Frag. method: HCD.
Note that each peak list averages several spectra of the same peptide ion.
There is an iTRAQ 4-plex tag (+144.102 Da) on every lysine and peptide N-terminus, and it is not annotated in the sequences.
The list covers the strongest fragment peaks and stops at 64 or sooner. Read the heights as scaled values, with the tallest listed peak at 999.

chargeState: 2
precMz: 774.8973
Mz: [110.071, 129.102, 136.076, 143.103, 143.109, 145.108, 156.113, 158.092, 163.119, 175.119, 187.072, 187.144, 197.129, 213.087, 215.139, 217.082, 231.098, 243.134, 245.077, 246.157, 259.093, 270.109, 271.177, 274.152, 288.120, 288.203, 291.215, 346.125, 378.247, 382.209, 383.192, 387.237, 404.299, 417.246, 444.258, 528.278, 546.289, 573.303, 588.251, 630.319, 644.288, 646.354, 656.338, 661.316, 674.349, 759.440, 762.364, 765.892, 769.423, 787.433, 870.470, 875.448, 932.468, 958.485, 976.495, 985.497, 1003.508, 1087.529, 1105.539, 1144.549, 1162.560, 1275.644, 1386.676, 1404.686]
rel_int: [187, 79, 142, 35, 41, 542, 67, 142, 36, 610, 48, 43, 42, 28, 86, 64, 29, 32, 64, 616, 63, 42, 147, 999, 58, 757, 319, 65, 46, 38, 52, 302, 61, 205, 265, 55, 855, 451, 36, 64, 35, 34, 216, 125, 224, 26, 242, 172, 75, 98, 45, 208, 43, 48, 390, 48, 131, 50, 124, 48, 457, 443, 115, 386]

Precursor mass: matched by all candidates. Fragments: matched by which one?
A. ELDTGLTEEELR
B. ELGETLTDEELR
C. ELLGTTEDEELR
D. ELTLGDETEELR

B (ELGETLTDEELR). Count of matched b and y ions: 9 for A, 18 for B, 11 for C and 9 for D.

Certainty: 99%
Fragment annotation:
y1 +R: 175.119
y2 +L: 288.203
y3 +E: 417.246
y4 +E: 546.289
y5 +D: 661.316
y6 +T: 762.364
y7 +L: 875.448
y8 +T: 976.495
y9 +E: 1105.539
y10 +G: 1162.560
y11 +L: 1275.644
b1 +E: 274.152
b2 +L: 387.237
b3 +G: 444.258
b4 +E: 573.303
b5 +T: 674.349
b6 +L: 787.433
b8 +TD: 1003.508
y1-NH3: 158.092
y2-NH3: 271.177
y4-H2O: 528.278
y5-NH3: 644.288
y8-H2O: 958.485
y9-H2O: 1087.529
y10-H2O: 1144.549
b5-H2O: 656.338
b6-H2O: 769.423
b7-H2O: 870.470
b8-H2O: 985.497
a1: 246.157
a5: 646.354
a6: 759.440
precursor-H2O^2+: 765.892
internal GE: 187.072
internal TL-CO: 187.144
internal TL-H2O: 197.129
internal ET-H2O: 213.087
internal TL: 215.139
internal TD: 217.082
internal ET: 231.098
internal EL: 243.134
internal DE: 245.077
internal EE: 259.093
internal GET-H2O: 270.109
internal GET: 288.120
internal TDE: 346.125
tag ion: 145.108